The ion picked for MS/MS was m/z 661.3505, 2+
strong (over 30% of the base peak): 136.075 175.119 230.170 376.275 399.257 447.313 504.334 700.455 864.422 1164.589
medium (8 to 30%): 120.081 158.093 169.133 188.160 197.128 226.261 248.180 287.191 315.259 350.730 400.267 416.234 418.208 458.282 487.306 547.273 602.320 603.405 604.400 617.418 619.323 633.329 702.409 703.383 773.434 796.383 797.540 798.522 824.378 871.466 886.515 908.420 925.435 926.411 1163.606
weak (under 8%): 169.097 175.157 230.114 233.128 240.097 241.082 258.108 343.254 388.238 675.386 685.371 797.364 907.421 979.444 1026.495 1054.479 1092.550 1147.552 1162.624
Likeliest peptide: [+229.1629]-LDGSTPAFER
ID confidence: 0.98
Modified residues: a TMT 6/10/11-plex tag on the N-terminus | Chemical formula: C55[13C]4H93N14[15N]O19 | Matched intensity: 31% | Bond coverage: 5 of 9 | Measured neutral mass: 1320.686 Da | Order taken from the database: G3-T5, P6-A7, F8-E9
Fragment matches: 120.081 [Imm-F], 158.093 [y1-NH3], 175.119 [y1], 230.170 [whole tag], 315.259 [a1], 343.254 [b1], 458.282 [b2], 487.306 [a3], 619.323 [y5], 675.386 [a5], 685.371 [b5-H2O], 703.383 [b5], 864.422 [y8], 871.466 [b7], 979.444 [y9]

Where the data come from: Material from Homo sapiens was analysed. Recorded for this sample: strain: SaOS-2; material: osteosarcoma cells; tmt mix: MST4 overexpression and empty vector control, three replicates each. For digestion, trypsin was used. Instrument: Orbitrap Fusion; fragmentation: HCD.